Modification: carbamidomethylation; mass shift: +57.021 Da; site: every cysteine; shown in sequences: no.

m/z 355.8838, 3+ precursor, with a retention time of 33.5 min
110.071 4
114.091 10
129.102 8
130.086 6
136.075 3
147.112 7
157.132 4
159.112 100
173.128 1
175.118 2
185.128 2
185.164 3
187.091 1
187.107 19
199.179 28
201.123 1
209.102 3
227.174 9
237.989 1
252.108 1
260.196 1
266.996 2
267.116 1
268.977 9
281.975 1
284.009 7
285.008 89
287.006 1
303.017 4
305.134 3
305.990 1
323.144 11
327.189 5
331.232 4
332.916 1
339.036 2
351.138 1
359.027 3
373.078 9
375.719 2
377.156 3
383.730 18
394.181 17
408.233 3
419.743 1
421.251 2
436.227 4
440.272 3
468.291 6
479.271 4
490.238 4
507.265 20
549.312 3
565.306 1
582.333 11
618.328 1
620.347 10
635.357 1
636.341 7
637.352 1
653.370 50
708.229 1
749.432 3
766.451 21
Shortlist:
#1 SVILANHAIK, confident
Modified residues: none
Formula: C48H84N14O13
Mass error: -4.4 ppm
Backbone bonds with an ion: 8 of 9
Protein: E3 ubiquitin-protein ligase UBR4 (UBR4, Q5T4S7)
Protein positions: 473-482
Species: Homo sapiens
Neutral mass: 1064.630 Da
Order taken from the database: S1-V2
Ion assignments: {"110.071": "Imm-H", "129.102": "y1-H2O", "130.086": "y1-NH3", "147.112": "y1", "157.132": "internal LA-CO", "159.112": "a2", "185.128": "internal LA", "187.107": "b2", "199.179": "internal IL-CO", "209.102": "internal HA", "227.174": "internal IL", "252.108": "internal NH", "260.196": "y2", "323.144": "internal ANH", "327.189": "y6++", "331.232": "y3", "383.730": "y7++", "394.181": "internal ANHA", "436.227": "internal LANH", "440.272": "y8++", "468.291": "y4", "565.306": "y5-NH3", "582.333": "y5", "636.341": "y6-NH3", "653.370": "y6", "749.432": "y7-NH3", "766.451": "y7"}

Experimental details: Origin (species): Homo sapiens. Fragmentation used: HCD.